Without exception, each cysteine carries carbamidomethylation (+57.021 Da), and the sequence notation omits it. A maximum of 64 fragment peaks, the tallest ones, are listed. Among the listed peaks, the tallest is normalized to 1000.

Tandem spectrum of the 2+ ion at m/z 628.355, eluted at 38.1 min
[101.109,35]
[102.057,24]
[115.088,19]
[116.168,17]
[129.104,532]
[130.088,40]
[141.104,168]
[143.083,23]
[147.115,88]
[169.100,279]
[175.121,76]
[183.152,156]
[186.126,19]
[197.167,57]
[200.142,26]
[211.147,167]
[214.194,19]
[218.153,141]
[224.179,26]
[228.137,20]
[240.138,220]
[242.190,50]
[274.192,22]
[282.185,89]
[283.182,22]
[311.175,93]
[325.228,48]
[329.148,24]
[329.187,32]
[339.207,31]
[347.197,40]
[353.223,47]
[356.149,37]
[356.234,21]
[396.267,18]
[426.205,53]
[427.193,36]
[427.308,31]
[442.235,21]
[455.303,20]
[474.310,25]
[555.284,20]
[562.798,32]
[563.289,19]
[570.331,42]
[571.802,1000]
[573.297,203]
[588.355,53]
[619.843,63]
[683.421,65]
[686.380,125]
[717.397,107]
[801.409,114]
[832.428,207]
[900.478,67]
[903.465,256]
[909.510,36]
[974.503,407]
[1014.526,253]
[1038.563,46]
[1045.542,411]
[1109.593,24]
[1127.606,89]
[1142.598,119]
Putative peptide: KINVDLPEEAK, very strong
Modifications: none | Formula: C55H94N14O19 | Intensity explained: 36% | Backbone bonds with an ion: 9 of 10
Peaks accounted for:
y1	147.115
y2	218.153
y3	347.197
y5	573.297
y6	686.380
y7	801.409
y8	900.478
y9	1014.526
y10	1127.606
b2	242.190
b3	356.234
b4	455.303
b5	570.331
b6	683.421
b8	909.510
b9	1038.563
b10	1109.593
y1-H2O	129.104
y1-NH3	130.088
y2-H2O	200.142
y3-H2O	329.187
y5-H2O	555.284
y8-NH3 2+	442.235
b2-H2O	224.179
b3-NH3	339.207
a1	101.109
a2	214.194
a4	427.308
precursor-NH3 2+	619.843
NVD internal	329.148
PEE internal	356.149
imm E	102.057
Another precursor seems to contribute: IPAAADENSLVR, charge 2, m/z 628.34; its peaks: y1 175.121, b2 211.147, y2 274.192, b3 282.185, b4 353.223, y4 474.310, y5 588.355, y6 717.397, y7 832.428, y8 903.465, y9 974.503, y10 1045.542, y11 1142.598

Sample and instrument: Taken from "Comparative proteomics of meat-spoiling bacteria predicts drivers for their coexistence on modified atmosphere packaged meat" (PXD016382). Conditions of this sample: material: bacterial cells; medium: meat simulation medium; time: exponential growth phase. For digestion, trypsin was used. The instrument was Q Exactive HF-X, and the fragmentation method was HCD.